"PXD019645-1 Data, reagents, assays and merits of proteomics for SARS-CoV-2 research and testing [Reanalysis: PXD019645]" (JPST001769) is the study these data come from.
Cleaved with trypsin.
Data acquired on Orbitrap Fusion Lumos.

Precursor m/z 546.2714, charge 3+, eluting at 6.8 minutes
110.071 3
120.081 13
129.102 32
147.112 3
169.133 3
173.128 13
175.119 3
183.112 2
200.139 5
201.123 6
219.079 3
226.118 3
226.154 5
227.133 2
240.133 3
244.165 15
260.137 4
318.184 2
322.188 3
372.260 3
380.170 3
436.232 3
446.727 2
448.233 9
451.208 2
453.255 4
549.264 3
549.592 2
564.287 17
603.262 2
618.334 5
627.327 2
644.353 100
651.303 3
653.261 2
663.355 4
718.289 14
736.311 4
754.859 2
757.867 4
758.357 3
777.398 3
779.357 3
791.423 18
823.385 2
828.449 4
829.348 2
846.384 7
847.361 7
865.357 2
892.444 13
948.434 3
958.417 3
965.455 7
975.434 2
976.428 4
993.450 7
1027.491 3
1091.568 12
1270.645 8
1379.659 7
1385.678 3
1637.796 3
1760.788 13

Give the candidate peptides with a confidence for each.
{"KESEEDKFPVC[Carbamidomethyl]IR": "confident, 99%"}

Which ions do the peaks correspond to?
y1 +R = 175.12, y3 +C[Carbamidomethyl]I = 448.23, y5 +PV = 644.35, y6 +F = 791.42, y11 = 1379.66, y12++ +E = 754.86, b5 = 603.26, b6 +D = 718.29, b7 +K = 846.38, b8 +F = 993.45, y5-NH3 = 627.33, b2-H2O = 240.13, b8-H2O = 975.43, b8-NH3 = 976.43, a8 = 965.46, immonium F = 120.08

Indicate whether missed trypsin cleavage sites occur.
2 skipped, after K1 and K7.

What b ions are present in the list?
b5, b6, b7 and b8.

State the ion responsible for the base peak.
That peak, m/z 644.353, is y5: the last 5 residues (PVCIR), charge 1+.